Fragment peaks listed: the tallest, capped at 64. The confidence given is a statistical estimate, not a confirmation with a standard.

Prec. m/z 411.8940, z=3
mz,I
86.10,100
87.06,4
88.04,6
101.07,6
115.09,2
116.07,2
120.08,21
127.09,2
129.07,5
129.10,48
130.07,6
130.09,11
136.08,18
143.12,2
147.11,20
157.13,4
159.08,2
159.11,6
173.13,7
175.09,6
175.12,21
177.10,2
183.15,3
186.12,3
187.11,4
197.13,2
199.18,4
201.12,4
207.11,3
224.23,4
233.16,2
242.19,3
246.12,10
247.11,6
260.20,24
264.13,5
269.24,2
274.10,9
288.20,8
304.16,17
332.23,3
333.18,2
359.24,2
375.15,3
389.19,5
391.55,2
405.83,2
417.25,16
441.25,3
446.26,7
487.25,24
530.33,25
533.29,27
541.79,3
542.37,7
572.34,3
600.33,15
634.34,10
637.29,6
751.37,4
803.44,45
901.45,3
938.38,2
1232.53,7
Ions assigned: 147.11 = y1 +K; 260.20 = y2 +L; 446.26 = y4 +AD; 533.29 = y5 +S; 634.34 = y6 +T; 487.25 = b5; 600.33 = b6 +L; 129.10 = y1-H2O; 130.09 = y1-NH3; 242.19 = y2-H2O; 901.45 = y9-H2O; 572.34 = a6; 274.10 = int SAD; 375.15 = int TSAD; 86.10 = imm(L/I); 88.04 = imm(D)
Plausible peptides:
1. KSVGDLTSADLK (99%)
Mods: none; Formula: C52H92N14O20; Calculated monoisotopic mass: 1232.6612 Da; Intensity explained: 49%; Bonds covered: 6 of 11; Species: Arabidopsis thaliana; Observed mass: 1232.660 Da; Order not shown by the fragments: K1-D5, A9-D10

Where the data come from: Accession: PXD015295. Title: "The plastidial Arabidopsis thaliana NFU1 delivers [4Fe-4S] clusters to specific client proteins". Source species: Arabidopsis thaliana. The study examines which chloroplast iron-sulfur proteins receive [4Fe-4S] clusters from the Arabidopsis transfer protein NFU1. The sample: material: seedlings; time: 14 days; extract: anti-GFP co-immunoprecipitate. Enzyme: trypsin. Tandem mass spectra were obtained on Q Exactive. Fragments with a clear isotope pattern were recalculated as singly charged ions.